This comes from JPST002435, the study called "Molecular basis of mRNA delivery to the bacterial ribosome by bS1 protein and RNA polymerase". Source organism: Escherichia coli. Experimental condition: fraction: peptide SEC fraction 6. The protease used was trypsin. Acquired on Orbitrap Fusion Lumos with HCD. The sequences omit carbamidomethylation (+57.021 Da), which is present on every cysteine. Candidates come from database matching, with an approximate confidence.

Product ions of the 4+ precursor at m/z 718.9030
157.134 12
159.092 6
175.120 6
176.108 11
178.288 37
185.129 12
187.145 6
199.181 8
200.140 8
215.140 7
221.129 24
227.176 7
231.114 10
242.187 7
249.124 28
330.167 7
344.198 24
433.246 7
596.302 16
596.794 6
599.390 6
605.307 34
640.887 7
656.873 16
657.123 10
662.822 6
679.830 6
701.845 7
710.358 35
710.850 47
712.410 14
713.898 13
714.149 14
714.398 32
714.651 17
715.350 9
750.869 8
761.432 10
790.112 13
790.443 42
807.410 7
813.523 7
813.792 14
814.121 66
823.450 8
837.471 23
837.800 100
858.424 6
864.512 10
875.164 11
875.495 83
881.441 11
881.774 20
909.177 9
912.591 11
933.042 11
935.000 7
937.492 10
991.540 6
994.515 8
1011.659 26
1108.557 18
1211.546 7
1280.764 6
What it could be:
- FTIAASFGNVHGVYKPGN(deam)VVLTPTILR	0.95
Mods: deamidation on N18 | Elemental formula: C134H210N34O36 | Precursor error: +6.3 ppm | Share of listed intensity explained: 59% | Backbone bonds with an ion: 15 of 26 | From protein: Fructose-bisphosphate aldolase class 2 (fbaA, P0AB72) | Organism: Escherichia coli | Stretches of unproven order: G8-V10, G12-K15, P16-N18, L21-T22, P23-L26
Ions assigned:
ion	m/z
int. IA-CO	157.13
y1	175.12
int. IA	185.13
int. TI-CO	187.15
int. IL-CO	199.18
int. TI	215.14
a2	221.13
int. IL	227.18
b2-H2O	231.11
b2	249.12
b3-H2O	344.20
b4	433.25
y5	599.39
y12^2	640.89
y25^4	656.87
y25^4 13C	657.12
y20^3	712.41
parent-H2O^4	714.40
parent-NH3^4	714.65
y21^3	761.43
y22^3	790.44
y7	813.52
y23^3	814.12
y24^3	837.80
y16^2	864.51
y25^3	875.50
y26^3	909.18
y8	912.59
y17^2	933.04
y9	1011.66
y12	1280.76